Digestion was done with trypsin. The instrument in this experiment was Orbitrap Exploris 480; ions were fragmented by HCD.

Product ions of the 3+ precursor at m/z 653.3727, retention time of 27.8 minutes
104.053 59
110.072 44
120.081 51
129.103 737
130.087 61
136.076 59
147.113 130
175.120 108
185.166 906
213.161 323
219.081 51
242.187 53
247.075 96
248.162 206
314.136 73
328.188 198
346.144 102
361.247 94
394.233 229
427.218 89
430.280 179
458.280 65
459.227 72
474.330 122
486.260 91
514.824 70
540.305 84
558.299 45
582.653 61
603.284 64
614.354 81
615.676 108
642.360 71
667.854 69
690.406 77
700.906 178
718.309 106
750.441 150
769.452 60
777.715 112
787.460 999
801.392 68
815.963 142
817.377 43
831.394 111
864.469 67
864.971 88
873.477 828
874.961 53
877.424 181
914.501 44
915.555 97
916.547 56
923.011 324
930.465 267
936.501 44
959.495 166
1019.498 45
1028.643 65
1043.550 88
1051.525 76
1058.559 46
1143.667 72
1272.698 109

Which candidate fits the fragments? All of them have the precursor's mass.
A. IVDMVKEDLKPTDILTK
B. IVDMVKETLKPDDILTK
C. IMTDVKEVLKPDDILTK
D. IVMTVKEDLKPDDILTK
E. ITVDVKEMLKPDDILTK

A
A count of matched b and y ions gives 23 for A, 15 for B, 5 for C, 7 for D and 5 for E.

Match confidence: almost certain
Matched peaks: 104.053 = immonium M, 129.103 = y1-H2O, 130.087 = y1-NH3, 147.113 = y1, 185.166 = a2, 213.161 = b2, 219.081 = int(DM-CO), 242.187 = int(LK), 247.075 = int(DM), 248.162 = y2, 314.136 = int(PTD), 328.188 = b3, 346.144 = int(VDM), 361.247 = y3, 394.233 = y7^2, 427.218 = int(PTDI), 458.280 = y8^2, 459.227 = b4, 474.330 = y4, 486.260 = int(KEDL), 514.824 = y9^2, 540.305 = int(PTDIL), 558.299 = b5, 582.653 = y15^3, 615.676 = y16^3, 690.406 = y6, 700.906 = y12^2, 750.441 = y13^2, 769.452 = y7-H2O, 787.460 = y7, 815.963 = y14^2, 864.469 = y15-H2O^2, 864.971 = y15-H2O^2 13C, 873.477 = y15^2, 914.501 = y16-NH3^2, 915.555 = y8, 923.011 = y16^2, 930.465 = b8, 1028.643 = y9, 1043.550 = b9, 1143.667 = y10
Probably mixed in: VRDFFPDAALR [z=2] - 175.120 = y1, 430.280 = y4, 642.360 = y6, 877.424 = b7, 936.501 = y8, 1019.498 = b9, 1051.525 = y9